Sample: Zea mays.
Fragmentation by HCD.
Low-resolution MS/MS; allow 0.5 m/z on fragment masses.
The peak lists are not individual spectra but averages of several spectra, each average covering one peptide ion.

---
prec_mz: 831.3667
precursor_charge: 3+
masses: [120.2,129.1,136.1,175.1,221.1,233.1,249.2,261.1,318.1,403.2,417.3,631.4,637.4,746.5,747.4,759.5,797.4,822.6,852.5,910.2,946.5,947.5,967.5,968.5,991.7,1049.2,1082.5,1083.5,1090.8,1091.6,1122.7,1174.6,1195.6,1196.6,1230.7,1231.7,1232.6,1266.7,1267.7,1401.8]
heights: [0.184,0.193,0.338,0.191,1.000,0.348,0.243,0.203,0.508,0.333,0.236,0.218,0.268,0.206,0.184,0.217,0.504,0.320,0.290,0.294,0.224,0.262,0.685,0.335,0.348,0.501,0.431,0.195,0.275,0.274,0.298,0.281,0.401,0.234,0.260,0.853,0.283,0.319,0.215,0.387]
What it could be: {"TFM[Oxidation]DYDSVNHALDGIC[Carbamidomethyl]GLYER": "99%"}
Modified residues: oxidation on M3 and carbamidomethylation on C16 | Chemical formula: C107H158N28O37S2 | Calculated monoisotopic mass: 2491.0784 Da | Intensity explained: 58% | Bond coverage: 13 of 20
Fragment annotation: 175.1 (y1); 637.4 (y5); 797.4 (y6); 967.5 (y8); 1082.5 (y9); 1195.6 (y10); 1266.7 (y11); 759.5 (y13(2+)); 852.5 (y15(2+)); 910.2 (y16(2+)); 991.7 (y17(2+)); 1049.2 (y18(2+)); 1122.7 (y19(2+)); 249.2 (b2); 221.1 (a2); 947.5 (a8); 120.2 (F immonium); 136.1 (Y immonium); 968.5 (y8+i); 1083.5 (y9+i); 1196.6 (y10+i); 1267.7 (y11+i)